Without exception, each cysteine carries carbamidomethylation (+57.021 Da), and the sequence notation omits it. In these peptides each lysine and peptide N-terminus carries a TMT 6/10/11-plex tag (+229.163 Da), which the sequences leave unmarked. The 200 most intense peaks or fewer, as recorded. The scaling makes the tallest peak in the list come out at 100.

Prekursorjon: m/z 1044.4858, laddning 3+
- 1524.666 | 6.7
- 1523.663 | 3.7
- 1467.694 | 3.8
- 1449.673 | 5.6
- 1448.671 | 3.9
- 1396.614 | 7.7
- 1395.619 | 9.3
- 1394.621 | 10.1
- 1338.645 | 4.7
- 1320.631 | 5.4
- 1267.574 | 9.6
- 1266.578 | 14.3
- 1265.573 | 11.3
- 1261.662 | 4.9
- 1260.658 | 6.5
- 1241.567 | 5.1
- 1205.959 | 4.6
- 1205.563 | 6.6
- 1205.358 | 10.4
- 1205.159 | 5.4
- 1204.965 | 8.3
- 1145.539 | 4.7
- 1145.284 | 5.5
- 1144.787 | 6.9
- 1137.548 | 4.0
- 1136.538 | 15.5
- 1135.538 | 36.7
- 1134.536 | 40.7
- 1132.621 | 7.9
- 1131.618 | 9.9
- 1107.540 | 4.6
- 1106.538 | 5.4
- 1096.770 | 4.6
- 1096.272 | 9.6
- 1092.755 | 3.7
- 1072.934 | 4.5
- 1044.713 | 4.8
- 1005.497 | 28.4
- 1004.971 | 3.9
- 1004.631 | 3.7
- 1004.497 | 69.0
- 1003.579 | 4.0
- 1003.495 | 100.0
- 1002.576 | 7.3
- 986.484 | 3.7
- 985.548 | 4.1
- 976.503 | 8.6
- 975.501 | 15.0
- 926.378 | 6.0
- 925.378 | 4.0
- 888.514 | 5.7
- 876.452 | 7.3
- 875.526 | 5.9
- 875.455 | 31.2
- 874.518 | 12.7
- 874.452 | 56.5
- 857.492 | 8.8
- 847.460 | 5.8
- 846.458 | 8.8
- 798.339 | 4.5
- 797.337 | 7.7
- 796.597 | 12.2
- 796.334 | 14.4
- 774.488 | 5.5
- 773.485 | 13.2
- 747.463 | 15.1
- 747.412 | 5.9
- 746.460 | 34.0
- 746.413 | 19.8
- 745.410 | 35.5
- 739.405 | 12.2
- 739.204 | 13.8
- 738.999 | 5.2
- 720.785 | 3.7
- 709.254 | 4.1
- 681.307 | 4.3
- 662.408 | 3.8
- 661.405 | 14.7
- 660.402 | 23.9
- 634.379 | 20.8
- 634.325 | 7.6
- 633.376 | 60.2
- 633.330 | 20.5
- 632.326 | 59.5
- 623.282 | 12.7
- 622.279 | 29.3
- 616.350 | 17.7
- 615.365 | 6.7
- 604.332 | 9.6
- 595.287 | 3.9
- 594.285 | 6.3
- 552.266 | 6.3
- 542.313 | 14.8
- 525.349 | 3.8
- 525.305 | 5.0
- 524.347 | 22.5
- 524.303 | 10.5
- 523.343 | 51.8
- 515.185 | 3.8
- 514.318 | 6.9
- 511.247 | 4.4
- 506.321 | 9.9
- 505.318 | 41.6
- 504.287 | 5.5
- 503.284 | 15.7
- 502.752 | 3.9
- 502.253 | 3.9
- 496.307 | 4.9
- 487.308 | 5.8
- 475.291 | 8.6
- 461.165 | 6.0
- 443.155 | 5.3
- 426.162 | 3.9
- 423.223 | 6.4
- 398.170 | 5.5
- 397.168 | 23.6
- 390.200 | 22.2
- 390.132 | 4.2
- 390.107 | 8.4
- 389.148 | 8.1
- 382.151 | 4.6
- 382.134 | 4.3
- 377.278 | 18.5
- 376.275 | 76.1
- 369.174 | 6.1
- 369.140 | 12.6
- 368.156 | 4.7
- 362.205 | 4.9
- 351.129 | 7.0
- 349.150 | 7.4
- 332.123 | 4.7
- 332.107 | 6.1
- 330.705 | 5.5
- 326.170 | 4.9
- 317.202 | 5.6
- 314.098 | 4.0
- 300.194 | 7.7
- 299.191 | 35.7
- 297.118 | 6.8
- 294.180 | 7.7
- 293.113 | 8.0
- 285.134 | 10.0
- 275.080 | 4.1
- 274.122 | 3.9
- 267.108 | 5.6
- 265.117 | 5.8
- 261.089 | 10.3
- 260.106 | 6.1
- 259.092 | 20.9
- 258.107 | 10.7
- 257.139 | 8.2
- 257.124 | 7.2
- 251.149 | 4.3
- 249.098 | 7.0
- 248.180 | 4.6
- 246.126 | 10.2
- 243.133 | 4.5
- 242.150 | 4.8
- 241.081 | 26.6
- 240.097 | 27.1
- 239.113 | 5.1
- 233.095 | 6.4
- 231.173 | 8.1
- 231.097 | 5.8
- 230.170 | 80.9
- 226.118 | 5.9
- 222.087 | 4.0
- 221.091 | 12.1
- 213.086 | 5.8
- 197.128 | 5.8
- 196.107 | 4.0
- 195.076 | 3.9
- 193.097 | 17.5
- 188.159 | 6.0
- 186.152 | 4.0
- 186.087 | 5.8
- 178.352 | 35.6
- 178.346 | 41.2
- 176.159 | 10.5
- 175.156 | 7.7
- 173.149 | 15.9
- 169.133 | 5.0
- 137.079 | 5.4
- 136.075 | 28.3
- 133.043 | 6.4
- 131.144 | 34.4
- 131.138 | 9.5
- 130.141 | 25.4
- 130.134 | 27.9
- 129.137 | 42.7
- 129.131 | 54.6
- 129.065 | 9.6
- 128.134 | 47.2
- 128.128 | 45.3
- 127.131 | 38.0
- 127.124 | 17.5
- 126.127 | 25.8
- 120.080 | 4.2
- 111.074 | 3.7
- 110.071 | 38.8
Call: CLELEEMMEEQGYEEQQIQEK (confident)
PTMs: only the fixed ones | Elemental formula: C126[13C]8H213N29[15N]2O48S3 | Monoisotopic mass: 3130.4550 Da | Mass error: -6.2 ppm | Intensity explained: 65% | Backbone bonds with an ion: 18 of 20 | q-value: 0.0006 | Observed mass: 3130.436 Da
Ion assignments: 376.275 -> y1 | 505.318 -> y2 | 633.376 -> y3 | 746.460 -> y4 | 874.518 -> y5 | 1002.576 -> y6 | 1131.618 -> y7 | 1260.658 -> y8 | 390.200 -> b1 | 503.284 -> b2 | 632.326 -> b3 | 745.410 -> b4 | 874.452 -> b5 | 1003.495 -> b6 | 1134.536 -> b7 | 1265.573 -> b8 | 1394.621 -> b9 | 1523.663 -> b10 | 487.308 -> y2-18 | 615.365 -> y3-18 | 616.350 -> y3-17 | 857.492 -> y5-17 | 985.548 -> y6-17 | 1241.567 -> y18-18^2 | 362.205 -> a1 | 475.291 -> a2 | 604.332 -> a3 | 846.458 -> a5 | 975.501 -> a6 | 1106.538 -> a7 | 186.087 -> QG internal | 193.097 -> GY-28 internal | 221.091 -> GY internal | 231.097 -> EE-28 internal | 233.095 -> EM-28 internal | 240.097 -> EQ-18 internal | 241.081 -> EE-18 internal | 242.150 -> QI internal | 243.133 -> LE internal | 257.124 -> QQ internal | 258.107 -> EQ internal | 259.092 -> EE internal | 261.089 -> EM internal | 265.117 -> YE-28 internal | 293.113 -> YE internal | 349.150 -> QGY internal | 390.132 -> EEM internal | 133.043 -> Imm-C(cam) | 136.075 -> Imm-Y | 230.170 -> tag ion | 126.127 -> reporter | 127.124 -> reporter | 127.131 -> reporter | 128.128 -> reporter | 128.134 -> reporter | 129.131 -> reporter | 129.137 -> reporter | 130.134 -> reporter | 130.141 -> reporter | 131.138 -> reporter | 131.144 -> reporter | 137.079 -> Imm-Y 13C | 231.173 -> tag ion 13C | 377.278 -> y1 13C | 504.287 -> b2 13C | 506.321 -> y2 13C | 633.330 -> b3 13C | 634.379 -> y3 13C | 746.413 -> b4 13C | 747.412 -> b4 13C2 | 747.463 -> y4 13C | 847.460 -> a5 13C | 875.455 -> b5 13C | 875.526 -> y5 13C | 876.452 -> b5 13C2 | 976.503 -> a6 13C | 1003.579 -> y6 13C | 1004.497 -> b6 13C | 1005.497 -> b6 13C2 | 1107.540 -> a7 13C | 1132.621 -> y7 13C | 1135.538 -> b7 13C | 1136.538 -> b7 13C2 | 1137.548 -> b7 13C3 | 1261.662 -> y8 13C | 1266.578 -> b8 13C | 1267.574 -> b8 13C2 | 1395.619 -> b9 13C | 1396.614 -> b9 13C2 | 1524.666 -> b10 13C

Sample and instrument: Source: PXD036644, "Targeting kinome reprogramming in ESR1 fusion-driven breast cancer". Organisms in this study: Homo sapiens and Mus musculus. The sample: material: patient-derived xenograft tumor; clinical group: ER-positive breast cancer; fraction: 05. Proteolysis: trypsin. Mass spectrometer: LTQ Orbitrap. Fragmentation method: HCD.